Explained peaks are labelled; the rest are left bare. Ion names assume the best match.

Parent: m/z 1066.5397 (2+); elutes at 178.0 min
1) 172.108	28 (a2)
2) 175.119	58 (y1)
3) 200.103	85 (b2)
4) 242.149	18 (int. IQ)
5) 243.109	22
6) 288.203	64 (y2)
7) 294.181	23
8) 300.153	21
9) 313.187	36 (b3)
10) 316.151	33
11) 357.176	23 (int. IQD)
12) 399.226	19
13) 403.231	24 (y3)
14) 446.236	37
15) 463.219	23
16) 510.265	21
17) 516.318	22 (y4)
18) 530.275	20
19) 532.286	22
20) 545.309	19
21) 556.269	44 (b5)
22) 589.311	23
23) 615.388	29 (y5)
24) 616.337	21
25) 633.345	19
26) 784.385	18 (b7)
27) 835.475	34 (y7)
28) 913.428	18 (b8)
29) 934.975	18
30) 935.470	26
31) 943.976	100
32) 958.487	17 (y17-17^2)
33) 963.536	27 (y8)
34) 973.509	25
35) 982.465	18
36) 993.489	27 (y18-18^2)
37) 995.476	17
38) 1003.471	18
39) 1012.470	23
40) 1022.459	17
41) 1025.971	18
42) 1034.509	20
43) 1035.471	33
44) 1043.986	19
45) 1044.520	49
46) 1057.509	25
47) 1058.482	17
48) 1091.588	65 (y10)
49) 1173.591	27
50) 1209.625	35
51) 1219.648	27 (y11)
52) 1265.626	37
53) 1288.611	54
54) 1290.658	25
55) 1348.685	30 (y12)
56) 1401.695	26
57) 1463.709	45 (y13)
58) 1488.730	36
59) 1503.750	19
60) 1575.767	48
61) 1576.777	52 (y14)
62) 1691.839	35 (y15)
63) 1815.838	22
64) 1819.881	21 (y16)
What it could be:
* (cam)-AAIQDLDEQGAQGYVLDLR (prob. 0.70)

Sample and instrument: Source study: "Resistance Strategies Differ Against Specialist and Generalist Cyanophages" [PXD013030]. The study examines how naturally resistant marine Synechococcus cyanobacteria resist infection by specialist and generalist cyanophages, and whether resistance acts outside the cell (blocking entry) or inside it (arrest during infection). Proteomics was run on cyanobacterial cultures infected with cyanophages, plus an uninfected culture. Experimental condition: organism: Synechococcus; treatment: cyanophage infection. Protein cleavage by trypsin. Note that the data were acquired on Q Exactive with HCD fragmentation.